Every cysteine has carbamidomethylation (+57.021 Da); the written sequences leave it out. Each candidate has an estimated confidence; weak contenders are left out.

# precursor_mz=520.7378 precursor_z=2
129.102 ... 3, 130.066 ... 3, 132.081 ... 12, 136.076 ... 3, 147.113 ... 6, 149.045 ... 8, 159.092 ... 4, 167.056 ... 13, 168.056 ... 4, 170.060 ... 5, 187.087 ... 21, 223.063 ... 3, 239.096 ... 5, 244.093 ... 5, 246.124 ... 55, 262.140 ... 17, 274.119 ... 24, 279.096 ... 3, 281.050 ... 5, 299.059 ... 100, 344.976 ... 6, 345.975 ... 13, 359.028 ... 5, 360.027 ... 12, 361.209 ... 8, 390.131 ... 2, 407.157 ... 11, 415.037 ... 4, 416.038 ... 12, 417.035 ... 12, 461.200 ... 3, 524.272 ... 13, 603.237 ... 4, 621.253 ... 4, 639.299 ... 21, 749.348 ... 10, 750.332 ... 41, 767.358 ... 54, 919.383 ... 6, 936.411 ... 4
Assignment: SWQDYVDK
Estimated probability: 0.99
Not ruled out: n/a
Modifications: none
Chemical formula: C47H65N11O16
Monoisotopic mass: 1039.4611 Da
Precursor error: -0.0 ppm
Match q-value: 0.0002
Measured neutral mass: 1039.461 Da
Ion assignments: 147.113 [y1], 262.140 [y2], 361.209 [y3], 524.272 [y4], 639.299 [y5], 767.358 [y6], 274.119 [b2], 129.102 [y1-H2O], 749.348 [y6-H2O], 750.332 [y6-NH3], 936.411 [y7-NH3], 246.124 [a2], 244.093 [int QD], 279.096 [int DY], 407.157 [int QDY], 136.076 [immonium Y], 159.092 [immonium W]

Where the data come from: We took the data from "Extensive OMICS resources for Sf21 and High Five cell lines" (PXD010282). The study covers Spodoptera frugiperda and Trichoplusia ni. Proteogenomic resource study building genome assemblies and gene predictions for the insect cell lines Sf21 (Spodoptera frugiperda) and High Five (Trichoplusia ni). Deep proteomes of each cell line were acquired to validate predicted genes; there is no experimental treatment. Sample details: strain: High Five; material: cells; extract: tryptic peptides, high pH reversed-phase prefractionated; method: MaxQuant Andromeda peak list, HCD FTMS. The protease here was trypsin. Fragments with a clear isotope pattern were recalculated as singly charged ions.